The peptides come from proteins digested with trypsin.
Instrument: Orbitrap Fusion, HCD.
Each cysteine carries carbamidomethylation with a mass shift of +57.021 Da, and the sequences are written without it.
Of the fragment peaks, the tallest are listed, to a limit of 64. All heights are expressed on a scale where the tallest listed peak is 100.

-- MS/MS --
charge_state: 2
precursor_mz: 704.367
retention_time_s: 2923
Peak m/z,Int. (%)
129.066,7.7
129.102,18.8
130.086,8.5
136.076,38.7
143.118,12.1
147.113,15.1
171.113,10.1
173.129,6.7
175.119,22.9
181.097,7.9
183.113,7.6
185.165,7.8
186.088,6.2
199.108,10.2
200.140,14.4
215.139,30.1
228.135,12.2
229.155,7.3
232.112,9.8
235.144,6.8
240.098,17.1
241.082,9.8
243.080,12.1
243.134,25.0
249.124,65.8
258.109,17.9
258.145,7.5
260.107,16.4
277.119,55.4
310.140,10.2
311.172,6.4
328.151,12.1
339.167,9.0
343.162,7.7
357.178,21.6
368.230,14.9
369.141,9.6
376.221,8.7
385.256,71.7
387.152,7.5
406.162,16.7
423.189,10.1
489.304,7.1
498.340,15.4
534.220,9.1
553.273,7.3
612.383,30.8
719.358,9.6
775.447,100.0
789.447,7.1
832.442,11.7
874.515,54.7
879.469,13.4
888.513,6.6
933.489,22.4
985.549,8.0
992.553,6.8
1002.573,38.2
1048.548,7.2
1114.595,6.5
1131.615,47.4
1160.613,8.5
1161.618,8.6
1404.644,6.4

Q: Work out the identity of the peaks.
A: 175.119 [y(1)+ +R], 385.256 [y(3)+ +PI], 498.340 [y(4)+ +I], 612.383 [y(5)+ +N], 775.447 [y(6)+ +Y], 874.515 [y(7)+ +V], 1002.573 [y(8)+ +Q], 1131.615 [y(9)+ +E], 277.119 [b(2)+ +FE], 406.162 [b(3)+ +E], 534.220 [b(4)+ +Q], 368.230 [y(3)-NH3+], 985.549 [y(8)-NH3+], 1114.595 [y(9)-NH3+], 249.124 [a(2)+], 200.140 [internal QV-CO], 228.135 [internal QV], 240.098 [internal EQ-H2O], 258.109 [internal EQ], 339.167 [internal EQV-H2O], 357.178 [internal EQV], 369.141 [internal EEQ-H2O], 387.152 [internal EEQ], 136.076 [imm Y]

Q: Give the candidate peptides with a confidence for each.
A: FEEQVYNIPIR
Assignment confidence: 0.99

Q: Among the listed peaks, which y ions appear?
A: y1, y3, y4, y5, y6, y7, y8 and y9.

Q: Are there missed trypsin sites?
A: Count: 0.